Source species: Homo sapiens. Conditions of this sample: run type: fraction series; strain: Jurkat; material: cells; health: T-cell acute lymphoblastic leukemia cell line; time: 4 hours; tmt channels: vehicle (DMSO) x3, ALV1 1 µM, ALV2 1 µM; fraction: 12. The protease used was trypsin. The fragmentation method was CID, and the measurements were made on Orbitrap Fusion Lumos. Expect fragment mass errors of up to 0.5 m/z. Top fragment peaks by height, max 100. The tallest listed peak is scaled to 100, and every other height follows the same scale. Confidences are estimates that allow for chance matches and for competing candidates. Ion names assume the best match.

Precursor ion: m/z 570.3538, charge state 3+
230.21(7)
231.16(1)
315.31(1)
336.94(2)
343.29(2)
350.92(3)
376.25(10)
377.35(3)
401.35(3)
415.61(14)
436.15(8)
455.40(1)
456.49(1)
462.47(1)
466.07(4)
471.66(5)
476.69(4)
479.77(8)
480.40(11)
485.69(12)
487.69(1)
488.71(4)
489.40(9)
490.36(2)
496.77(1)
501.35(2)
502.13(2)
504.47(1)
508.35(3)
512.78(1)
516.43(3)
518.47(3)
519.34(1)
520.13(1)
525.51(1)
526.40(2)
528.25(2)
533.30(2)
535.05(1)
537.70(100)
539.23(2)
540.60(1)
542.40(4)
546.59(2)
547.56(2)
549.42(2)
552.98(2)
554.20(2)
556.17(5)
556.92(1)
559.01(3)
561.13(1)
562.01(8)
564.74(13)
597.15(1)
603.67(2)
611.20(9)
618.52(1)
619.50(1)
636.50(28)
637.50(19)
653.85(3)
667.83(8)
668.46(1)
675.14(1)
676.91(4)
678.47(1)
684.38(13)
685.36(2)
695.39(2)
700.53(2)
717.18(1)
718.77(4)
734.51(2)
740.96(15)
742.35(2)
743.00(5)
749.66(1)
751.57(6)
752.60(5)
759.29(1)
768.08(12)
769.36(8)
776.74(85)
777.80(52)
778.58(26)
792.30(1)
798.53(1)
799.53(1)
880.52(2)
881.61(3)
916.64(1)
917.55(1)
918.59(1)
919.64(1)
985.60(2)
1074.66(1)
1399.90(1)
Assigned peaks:
  537.70 b5²⁺
  636.50 y3
  415.61 b3²⁺
  684.38 y7²⁺
  564.74 prec-H2O³⁺
  376.25 y1 or y4²⁺
  611.20 b6²⁺
  489.40 y2
  479.77 b4²⁺
  751.57 y4
  350.92 b2²⁺
  490.36 y2 13C
  880.52 y5
Best match: (tmt)-IK(tmt)EEDFLK(tmt) - confident, 99%
PTMs: a TMT 6/10/11-plex tag on the N-terminus, a TMT 6/10/11-plex tag on K2 and a TMT 6/10/11-plex tag on K8
Calculated mass: 1708.0380 Da
Mass error: +0.9 ppm
Share of listed intensity explained: 34%
Bond coverage: 6 of 7
Protein: tRNA pseudouridine synthase Pus10 (PUS10, Q3MIT2)
Location: 256-263
Organism: Homo sapiens
Observed mass: 1708.040 Da
Stretches of unproven order: L7-K8